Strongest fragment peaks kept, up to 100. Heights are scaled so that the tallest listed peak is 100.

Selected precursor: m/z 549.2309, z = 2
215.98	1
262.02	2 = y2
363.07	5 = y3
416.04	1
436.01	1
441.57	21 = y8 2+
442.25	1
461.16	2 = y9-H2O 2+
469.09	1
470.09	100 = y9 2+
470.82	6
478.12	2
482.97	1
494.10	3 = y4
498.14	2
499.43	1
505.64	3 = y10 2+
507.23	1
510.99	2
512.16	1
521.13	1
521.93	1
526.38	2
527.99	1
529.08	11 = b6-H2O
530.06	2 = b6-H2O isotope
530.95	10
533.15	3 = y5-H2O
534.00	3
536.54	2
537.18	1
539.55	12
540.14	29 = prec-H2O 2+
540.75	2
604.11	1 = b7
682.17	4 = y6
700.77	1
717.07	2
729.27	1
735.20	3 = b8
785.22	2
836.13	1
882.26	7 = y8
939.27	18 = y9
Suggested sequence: SAGPCMGMTSR, 99%
PTMs: none
Formula: C41H72N14O15S3
Error: +0.8 ppm
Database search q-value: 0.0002
Protein: Protein AMBP (AMBP, P02760)
Residues: 236-246
Protein's organism: Homo sapiens
Cleavage: one end was not made by the enzyme
Order taken from the database: P4-C5, M6-G7, S10-R11

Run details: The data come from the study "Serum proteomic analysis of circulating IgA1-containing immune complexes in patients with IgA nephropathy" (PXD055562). Material from Homo sapiens was analysed. Digestion of the proteins employed trypsin. Instrument for these spectra: LTQ Orbitrap Velos. Fragment m/z values are accurate only to about 0.5.